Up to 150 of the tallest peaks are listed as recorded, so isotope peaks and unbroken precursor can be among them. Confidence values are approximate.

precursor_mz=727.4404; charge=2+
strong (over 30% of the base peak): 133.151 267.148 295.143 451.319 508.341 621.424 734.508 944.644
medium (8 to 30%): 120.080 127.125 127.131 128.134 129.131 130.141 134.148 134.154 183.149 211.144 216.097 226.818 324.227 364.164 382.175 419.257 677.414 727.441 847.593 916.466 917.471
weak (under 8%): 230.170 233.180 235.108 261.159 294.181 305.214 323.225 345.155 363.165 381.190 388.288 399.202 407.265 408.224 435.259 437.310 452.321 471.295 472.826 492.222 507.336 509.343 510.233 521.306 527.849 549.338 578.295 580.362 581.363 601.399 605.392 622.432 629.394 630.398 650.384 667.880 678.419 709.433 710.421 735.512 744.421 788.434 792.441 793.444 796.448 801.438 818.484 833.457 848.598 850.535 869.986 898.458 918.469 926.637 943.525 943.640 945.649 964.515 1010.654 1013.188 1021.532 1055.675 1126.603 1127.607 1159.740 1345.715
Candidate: FFSQPLLLGK(+304.21)
Confidence: 99%
Molecular formula: C65[13C]7H113N13[15N]2O16
Monoisotopic mass: 1452.8665 Da
Peaks accounted for:
508.341: y2
621.424: y3
944.644: y6
267.148: a2
133.151: tag reporter
734.508: y4
295.143: b2
451.319: y1
120.080: immonium F
134.154: tag reporter
134.148: tag reporter
324.227: internal PLL
211.144: internal PL
130.141: tag reporter
127.125: tag reporter
127.131: tag reporter
727.441: parent++
183.149: internal PL-CO
128.134: tag reporter
847.593: y5
382.175: b3
129.131: tag reporter
364.164: b3-H2O
216.097: internal SQ
305.214: cleaved tag
945.649: y6 13C
472.826: y6++
437.310: internal PLLL
492.222: b4-H2O
345.155: internal FSQ-H2O
363.165: internal FSQ
452.321: y1 13C
509.343: y2 13C
622.432: y3 13C
735.512: y4 13C
510.233: b4
235.108: internal FS
1055.675: y7-NH3
833.457: b7
1159.740: y8
848.598: y5 13C

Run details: Cleaved with trypsin. Data acquired on Orbitrap Fusion Lumos.